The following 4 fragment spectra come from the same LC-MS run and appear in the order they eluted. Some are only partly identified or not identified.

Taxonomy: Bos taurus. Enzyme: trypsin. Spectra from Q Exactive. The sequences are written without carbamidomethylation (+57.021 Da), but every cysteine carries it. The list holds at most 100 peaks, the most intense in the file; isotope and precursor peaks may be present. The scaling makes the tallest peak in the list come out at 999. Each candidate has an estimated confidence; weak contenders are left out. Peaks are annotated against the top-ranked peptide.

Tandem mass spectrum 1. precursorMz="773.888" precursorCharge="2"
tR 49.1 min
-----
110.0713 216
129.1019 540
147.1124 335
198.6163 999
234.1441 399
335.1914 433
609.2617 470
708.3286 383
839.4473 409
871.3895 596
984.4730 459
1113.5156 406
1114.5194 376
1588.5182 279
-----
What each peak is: 110.0713 -> imm(H); 129.1019 -> y1-H2O; 147.1124 -> y1; 234.1441 -> y2; 335.1914 -> y3; 609.2617 -> b6; 708.3286 -> b7; 839.4473 -> y7; 871.3895 -> b8; 984.4730 -> b9; 1113.5156 -> b10; 1114.5194 -> b10 isotope
Interpretation: (-17.03)-QSSVSHVYLEVTSK
Confidence: 0.99
Other possibilities: n/a

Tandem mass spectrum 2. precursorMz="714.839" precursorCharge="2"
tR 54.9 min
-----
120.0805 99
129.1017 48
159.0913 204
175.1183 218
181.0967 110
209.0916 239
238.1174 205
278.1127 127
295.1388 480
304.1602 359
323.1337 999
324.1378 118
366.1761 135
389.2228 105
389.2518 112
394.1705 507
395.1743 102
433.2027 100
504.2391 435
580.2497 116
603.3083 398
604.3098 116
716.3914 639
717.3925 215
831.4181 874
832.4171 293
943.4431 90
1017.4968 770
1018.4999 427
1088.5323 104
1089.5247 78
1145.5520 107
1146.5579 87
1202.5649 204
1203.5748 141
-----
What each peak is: 159.0913 -> imm(W); 175.1183 -> y1; 209.0916 -> b2-H2O; 304.1602 -> y2; 323.1337 -> b4-H2O; 324.1378 -> b4-H2O isotope; 394.1705 -> b5-H2O; 395.1743 -> b5-H2O isotope; 433.2027 -> y3; 504.2391 -> y4; 580.2497 -> b6-H2O; 603.3083 -> y5; 604.3098 -> y5 isotope; 831.4181 -> y7; 832.4171 -> y7 isotope; 1017.4968 -> y8; 1018.4999 -> y8 isotope; 1088.5323 -> y9; 1145.5520 -> y10; 1146.5579 -> y10 isotope; 1202.5649 -> y11; 1203.5748 -> y11 isotope
Interpretation: EPGGAWDLVAEER
Confidence: 0.99
Other possibilities: n/a

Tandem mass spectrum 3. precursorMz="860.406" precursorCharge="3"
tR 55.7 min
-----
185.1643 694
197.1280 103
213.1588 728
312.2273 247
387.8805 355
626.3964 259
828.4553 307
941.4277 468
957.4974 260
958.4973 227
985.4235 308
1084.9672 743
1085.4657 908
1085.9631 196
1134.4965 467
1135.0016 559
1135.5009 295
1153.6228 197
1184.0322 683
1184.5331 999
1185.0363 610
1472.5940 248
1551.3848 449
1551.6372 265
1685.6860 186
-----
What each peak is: 185.1643 -> a2; 213.1588 -> b2; 312.2273 -> b3; 941.4277 -> y7; 1084.9672 -> y18 2+; 1085.4657 -> y18 2+ isotope; 1085.9631 -> y18 2+ 2nd isotope; 1134.4965 -> y19 2+; 1135.0016 -> y19 2+ isotope; 1135.5009 -> y19 2+ 2nd isotope; 1184.0322 -> y20 2+; 1184.5331 -> y20 2+ isotope; 1185.0363 -> y20 2+ 2nd isotope; 1472.5940 -> y12
Interpretation: IVVVAEQRPDASEEDSFQWMSR
Confidence: 0.60
Other possibilities: another sequence or form [0.40]

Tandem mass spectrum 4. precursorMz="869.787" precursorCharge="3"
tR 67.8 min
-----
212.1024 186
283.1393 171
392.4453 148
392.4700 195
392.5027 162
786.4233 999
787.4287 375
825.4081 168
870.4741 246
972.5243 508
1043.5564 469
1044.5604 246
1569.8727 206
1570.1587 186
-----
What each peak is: 212.1024 -> internal PN; 283.1393 -> internal APGG; 786.4233 -> y6; 787.4287 -> y6 isotope; 825.4081 -> b10; 972.5243 -> y8; 1043.5564 -> y9; 1044.5604 -> y9 isotope
Interpretation: GPSADGALGVSVSAPGGAIASVPNWTLR
Confidence: 0.60
Other possibilities: another sequence or form [0.40]